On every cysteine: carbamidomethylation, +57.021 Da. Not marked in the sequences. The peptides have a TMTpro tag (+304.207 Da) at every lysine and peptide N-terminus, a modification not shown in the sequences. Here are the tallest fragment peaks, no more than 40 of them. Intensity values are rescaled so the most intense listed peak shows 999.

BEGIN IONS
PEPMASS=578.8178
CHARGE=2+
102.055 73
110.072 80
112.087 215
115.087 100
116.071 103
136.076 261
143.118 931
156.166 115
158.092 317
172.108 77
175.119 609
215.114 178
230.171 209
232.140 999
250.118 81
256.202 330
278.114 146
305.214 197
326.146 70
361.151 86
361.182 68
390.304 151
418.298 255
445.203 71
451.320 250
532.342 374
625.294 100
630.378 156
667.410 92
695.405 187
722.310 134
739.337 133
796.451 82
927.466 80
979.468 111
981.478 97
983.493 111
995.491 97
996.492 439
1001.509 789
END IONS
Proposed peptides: {"INYTEGR": 0.99}
Modified residues: only the fixed ones
Formula: C44[13C]7H82N12[15N]2O16
Theoretical neutral mass: 1155.6209 Da
Explained intensity: 53%
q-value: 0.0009
Protein match: Glucose-6-phosphate isomerase (GPI, P06744)
Location: 90-96
Protein's organism: Homo sapiens
Observed mass: 1155.621 Da
Identified fragments: 175.119 y1 | 232.140 y2 | 361.182 y3 | 625.294 y5 | 739.337 y6 | 418.298 b1 | 532.342 b2 | 695.405 b3 | 796.451 b4 | 158.092 y1-NH3 | 215.114 y2-NH3 | 445.203 y4-NH3 | 722.310 y6-NH3 | 390.304 a1 | 667.410 a3 | 250.118 int. NY-CO | 278.114 int. NY | 102.055 imm E | 112.087 imm R-NH3 | 136.076 imm Y | 305.214 tag ion

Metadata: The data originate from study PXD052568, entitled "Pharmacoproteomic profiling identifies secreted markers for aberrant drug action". The sample analysed here came from Homo sapiens. Sample details: strain: HepaRG. Peptides were produced with trypsin as the protease.